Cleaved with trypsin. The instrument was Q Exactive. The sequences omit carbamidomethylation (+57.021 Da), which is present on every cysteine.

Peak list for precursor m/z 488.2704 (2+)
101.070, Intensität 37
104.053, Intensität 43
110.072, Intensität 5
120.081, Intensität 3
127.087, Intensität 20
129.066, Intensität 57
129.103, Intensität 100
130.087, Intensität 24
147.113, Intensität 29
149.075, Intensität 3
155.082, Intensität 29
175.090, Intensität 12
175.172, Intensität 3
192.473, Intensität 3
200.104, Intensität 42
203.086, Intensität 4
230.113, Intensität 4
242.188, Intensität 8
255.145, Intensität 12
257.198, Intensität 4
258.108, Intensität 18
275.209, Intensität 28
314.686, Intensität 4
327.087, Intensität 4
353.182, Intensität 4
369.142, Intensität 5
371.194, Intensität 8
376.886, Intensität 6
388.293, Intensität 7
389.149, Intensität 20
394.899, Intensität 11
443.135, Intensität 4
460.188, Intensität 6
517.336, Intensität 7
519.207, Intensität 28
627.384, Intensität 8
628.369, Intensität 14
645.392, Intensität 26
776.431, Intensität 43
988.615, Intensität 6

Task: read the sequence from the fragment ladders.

From precursor m/z 488.2704 and charge 2+, the neutral mass comes to 974.526 Da.

Reading the y ions from the C-terminus, with water plus a proton (19.018) as the start:
y1 147.113: +128.095 = K
y2 275.209: +128.096 = K
y3 388.293: +113.084 = L/I
y4 517.336: +129.043 = E
y5 645.392: +128.056 = Q
y6 776.431: +131.039 = M
Last y ion to whole peptide (MH+): 199.10 = a gap that could be A + Q

b ions in order from the N-terminus, measured from a proton (1.007):
b? 129.066: +128.059 = a gap that could be Q, or A + G
b? 200.104: +71.038 = A

Sequence with mass gaps: <gap 128.059>AMQELKK. I and L are not distinguished.

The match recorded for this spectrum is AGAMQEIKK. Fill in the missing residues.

Gap 128.059 -> AG (128.059)
Its calculated mass is 974.522 Da, and the precursor gives 974.526.

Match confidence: 0.99
Ions assigned: [(101.07, "a2"), (104.05, "imm. M"), (129.07, "b2"), (129.10, "y1-H2O"), (130.09, "y1-NH3"), (147.11, "y1"), (175.09, "internal AM-CO"), (200.10, "b3"), (203.09, "internal AM"), (230.11, "internal QE-CO"), (242.19, "internal IK"), (257.20, "y2-H2O"), (258.11, "internal QE"), (275.21, "y2"), (314.69, "y5-NH3^2"), (353.18, "internal QEI-H2O"), (371.19, "internal QEI"), (388.29, "y3"), (389.15, "internal MQE"), (460.19, "internal AMQE"), (517.34, "y4"), (627.38, "y5-H2O"), (628.37, "y5-NH3"), (645.39, "y5"), (776.43, "y6")]